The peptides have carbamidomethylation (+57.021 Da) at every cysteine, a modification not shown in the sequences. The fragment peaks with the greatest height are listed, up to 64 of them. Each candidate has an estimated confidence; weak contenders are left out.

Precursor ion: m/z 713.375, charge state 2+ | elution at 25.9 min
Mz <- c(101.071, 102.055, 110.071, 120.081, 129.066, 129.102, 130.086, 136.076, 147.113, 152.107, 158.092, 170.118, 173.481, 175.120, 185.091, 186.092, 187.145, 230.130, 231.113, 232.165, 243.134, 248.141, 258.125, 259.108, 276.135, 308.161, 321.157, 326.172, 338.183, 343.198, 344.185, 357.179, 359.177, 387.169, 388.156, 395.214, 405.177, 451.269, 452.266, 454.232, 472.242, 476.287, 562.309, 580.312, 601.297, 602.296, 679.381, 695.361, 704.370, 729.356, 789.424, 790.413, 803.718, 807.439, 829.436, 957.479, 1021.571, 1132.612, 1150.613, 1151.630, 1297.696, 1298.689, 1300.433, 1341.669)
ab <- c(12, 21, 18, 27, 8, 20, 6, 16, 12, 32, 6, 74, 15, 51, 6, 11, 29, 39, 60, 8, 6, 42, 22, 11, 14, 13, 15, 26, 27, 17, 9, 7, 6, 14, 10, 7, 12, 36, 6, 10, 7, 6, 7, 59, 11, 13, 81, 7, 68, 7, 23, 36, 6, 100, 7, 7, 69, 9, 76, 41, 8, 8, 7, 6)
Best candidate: QFEK[+86.0368]QVELYR [strong]
Modified residues: hydroxyisobutyrylation on K4
Matched intensity: 68%
Bonds covered: 9 of 9
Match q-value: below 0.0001
Protein: Cytoplasmic dynein 1 heavy chain 1 (Dync1h1, Q9JHU4)
Location: 1180-1189
Species: Mus musculus
Precursor neutral mass: 1424.735 Da
Order not shown by the fragments: none
Peak labels:
101.071	a(1)
102.055	imm. E
120.081	imm. F
136.076	imm. Y
158.092	y(1)-17
175.120	y(1)
243.134	int. EL
248.141	a(2)
258.125	b(2)-18
259.108	b(2)-17
276.135	b(2)
321.157	y(2)-17
326.172	int. EK[+86.0368]-18
338.183	y(2)
343.198	int. K[+86.0368]Q
344.185	int. EK[+86.0368]
357.179	int. QVE
387.169	b(3)-18
388.156	b(3)-17
395.214	y(6)-18^2+
405.177	b(3)
451.269	y(3)
454.232	int. EK[+86.0368]Q-18
472.242	int. EK[+86.0368]Q
580.312	y(4)
601.297	b(4)-18
679.381	y(5)
704.370	p-18^2+
729.356	b(5)-18
789.424	y(6)-18
790.413	y(6)-17
807.439	y(6)
957.479	b(7)-18
1021.571	y(7)
1132.612	y(8)-18
1150.613	y(8)
1297.696	y(9)
1298.689	y(9) isotope

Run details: The biological material was derived from Mus musculus. Digestion protease: trypsin. MS instrument: Q Exactive Plus | fragmentation: HCD.